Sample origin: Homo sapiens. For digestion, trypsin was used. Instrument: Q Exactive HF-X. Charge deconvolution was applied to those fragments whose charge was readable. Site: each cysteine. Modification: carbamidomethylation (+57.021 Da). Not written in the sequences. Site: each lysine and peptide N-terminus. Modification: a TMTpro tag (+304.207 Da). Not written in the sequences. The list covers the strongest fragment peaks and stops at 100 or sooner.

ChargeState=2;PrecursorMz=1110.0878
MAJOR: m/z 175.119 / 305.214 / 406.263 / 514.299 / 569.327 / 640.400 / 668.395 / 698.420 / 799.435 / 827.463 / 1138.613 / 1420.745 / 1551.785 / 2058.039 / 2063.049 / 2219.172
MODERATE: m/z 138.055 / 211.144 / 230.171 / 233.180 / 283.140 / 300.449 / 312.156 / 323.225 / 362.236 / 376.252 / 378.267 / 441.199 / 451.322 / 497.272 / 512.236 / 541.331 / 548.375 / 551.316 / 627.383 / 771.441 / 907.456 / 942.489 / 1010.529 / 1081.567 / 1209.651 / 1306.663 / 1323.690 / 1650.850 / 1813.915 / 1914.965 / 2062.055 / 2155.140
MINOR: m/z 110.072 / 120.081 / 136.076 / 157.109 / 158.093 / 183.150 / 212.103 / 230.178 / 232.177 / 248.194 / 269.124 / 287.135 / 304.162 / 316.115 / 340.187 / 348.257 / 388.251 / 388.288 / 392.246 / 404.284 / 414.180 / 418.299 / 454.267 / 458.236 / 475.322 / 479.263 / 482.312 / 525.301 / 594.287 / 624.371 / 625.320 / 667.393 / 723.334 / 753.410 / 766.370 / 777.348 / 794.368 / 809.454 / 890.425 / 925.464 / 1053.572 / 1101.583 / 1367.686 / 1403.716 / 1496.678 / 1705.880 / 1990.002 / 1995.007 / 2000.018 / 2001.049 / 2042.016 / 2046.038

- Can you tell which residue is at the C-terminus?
  Arginine, i.e. R.

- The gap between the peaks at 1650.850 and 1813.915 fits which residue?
  gap=163.065; residue=tyrosine (Y); residue mass=163.063

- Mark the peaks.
  175.119 y1+, 304.162 y2+, 514.299 y4+, 627.383 y5+, 698.420 y6+, 827.463 y7+, 942.489 y8+, 1138.613 y10+, 1209.651 y11+, 1323.690 y12+, 1420.745 y13+, 1551.785 y14+, 1650.850 y15+, 1813.915 y16+, 907.456 y16++, 406.263 b1+, 569.327 b2+, 668.395 b3+, 799.435 b4+, 1010.529 b6+, 1081.567 b7+, 1705.880 b13+, 157.109 y1-H2O+, 158.093 y1-NH3+, 287.135 y2-NH3+, 497.272 y4-NH3+, 809.454 y7-H2O+, 925.464 y8-NH3+, 1306.663 y12-NH3+, 1403.716 y13-NH3+, 551.316 b2-H2O+, 378.267 a1+, 541.331 a2+, 640.400 a3+, 771.441 a4+, 1053.572 a7+, 1101.583 prec-NH3++, 2219.172 prec+, 183.150 IP-CO internal, 211.144 IP internal, 212.103 PN internal, 283.140 PNA internal, 312.156 PVD internal, 316.115 DEA internal, 340.187 PLE internal, 414.180 MPNA internal, 441.199 PVDE internal, 479.263 PNAPV internal, 512.236 PVDEA internal, 594.287 PNAPVD internal, 625.320 PVDEAI internal, 136.076 immonium Y, 305.214 cleaved tag

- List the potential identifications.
  TYVMPNAPVDEAIPLER, 99%

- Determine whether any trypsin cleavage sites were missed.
  Count: 0.

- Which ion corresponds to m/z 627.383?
  That's y5+ at m/z 627.383, in other words the last 5 residues (IPLER), charge 1+.

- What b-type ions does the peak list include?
  b1, b2, b3, b4, b6, b7 and b13.

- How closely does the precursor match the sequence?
  The m/z calculates to 1110.0887, so the error is -0.8 ppm.